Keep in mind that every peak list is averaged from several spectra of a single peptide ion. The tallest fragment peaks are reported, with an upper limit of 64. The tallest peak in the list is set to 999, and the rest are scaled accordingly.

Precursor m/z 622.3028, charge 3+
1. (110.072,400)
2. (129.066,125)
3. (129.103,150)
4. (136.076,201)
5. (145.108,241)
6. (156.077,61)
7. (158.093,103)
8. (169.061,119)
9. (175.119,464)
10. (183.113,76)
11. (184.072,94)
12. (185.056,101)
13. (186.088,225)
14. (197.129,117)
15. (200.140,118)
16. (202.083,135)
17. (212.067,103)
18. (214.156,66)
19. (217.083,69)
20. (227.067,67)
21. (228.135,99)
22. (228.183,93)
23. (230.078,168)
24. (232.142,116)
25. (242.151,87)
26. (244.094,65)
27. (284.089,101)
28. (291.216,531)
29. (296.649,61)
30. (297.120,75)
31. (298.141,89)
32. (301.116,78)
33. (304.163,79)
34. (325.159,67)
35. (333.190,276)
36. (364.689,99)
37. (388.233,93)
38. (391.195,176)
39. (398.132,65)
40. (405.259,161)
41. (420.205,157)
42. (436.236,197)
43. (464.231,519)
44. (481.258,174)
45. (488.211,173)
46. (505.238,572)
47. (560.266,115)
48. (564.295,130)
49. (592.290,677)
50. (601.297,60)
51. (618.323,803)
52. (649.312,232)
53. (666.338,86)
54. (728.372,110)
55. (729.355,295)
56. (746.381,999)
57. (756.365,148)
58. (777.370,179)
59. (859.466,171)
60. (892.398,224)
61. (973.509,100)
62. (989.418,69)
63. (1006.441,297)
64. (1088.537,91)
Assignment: (itraq4)-STMQGQDNIQINSER
P(correct): 99%
Mods: an iTRAQ 4-plex tag on the N-terminus
Molecular formula: C71[13C]3H125N24[15N]O29S
Calculated mass: 1863.8867 Da
Order not fixed by the main ion series: none
What each peak is: 175.119: y1; 304.163: y2; 391.195: y3; 505.238: y4; 618.323: y5; 746.381: y6; 859.466: y7; 973.509: y8; 1088.537: y9; 232.142: b1; 333.190: b2; 464.231: b3; 592.290: b4; 649.312: b5; 777.370: b6; 892.398: b7; 1006.441: b8; 158.093: y1-NH3; 488.211: y4-NH3; 601.297: y5-NH3; 728.372: y6-H2O; 729.355: y6-NH3; 364.689: y6-H2O^2+; 989.418: b8-NH3; 436.236: a3; 564.295: a4; 184.072: int. NS-H2O; 186.088: int. QG; 200.140: int. NI-CO; 202.083: int. NS; 214.156: int. IQ-CO; 217.083: int. SE; 228.135: int. NI; 230.078: int. DN; 242.151: int. IQ; 244.094: int. QD; 301.116: int. GQD; 145.108: intact tag

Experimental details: The sample was obtained from Plasmodium falciparum. Fragmentation: HCD.